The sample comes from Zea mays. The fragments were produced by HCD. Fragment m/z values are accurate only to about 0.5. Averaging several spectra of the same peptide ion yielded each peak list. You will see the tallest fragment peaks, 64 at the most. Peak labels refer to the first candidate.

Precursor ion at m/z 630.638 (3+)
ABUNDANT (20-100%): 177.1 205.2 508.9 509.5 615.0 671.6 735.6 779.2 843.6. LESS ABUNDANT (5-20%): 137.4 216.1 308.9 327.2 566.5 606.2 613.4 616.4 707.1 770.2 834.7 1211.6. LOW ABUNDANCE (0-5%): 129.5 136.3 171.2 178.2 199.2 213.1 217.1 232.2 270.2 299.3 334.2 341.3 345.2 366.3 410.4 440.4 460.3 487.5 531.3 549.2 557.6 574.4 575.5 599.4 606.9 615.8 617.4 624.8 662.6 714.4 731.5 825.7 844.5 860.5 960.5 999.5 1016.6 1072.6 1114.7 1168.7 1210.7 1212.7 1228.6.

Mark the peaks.
ion	m/z
y2 +GR	232.2
y4 +VR	487.5
y5 +E	616.4
y6 +D	731.5
y7 +E	860.5
y9 +GV	1016.6
y9++	508.9
y10++ +D	566.5
y11 +P	1228.6
y11++	615.0
y12++ +L	671.6
y13++ +A	707.1
y14++ +G	735.6
y15++ +S	779.2
y16++ +E	843.6
b2 +GF	205.2
b3 +E	334.2
b6 +SGA	549.2
y6-NH3	714.4
y16-H2O++	834.7
b5-H2O	460.3
b6-H2O	531.3
a2	177.1
y5 M+1	617.4

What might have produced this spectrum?
GFESGALPDGVEDEVRGR, probability 0.99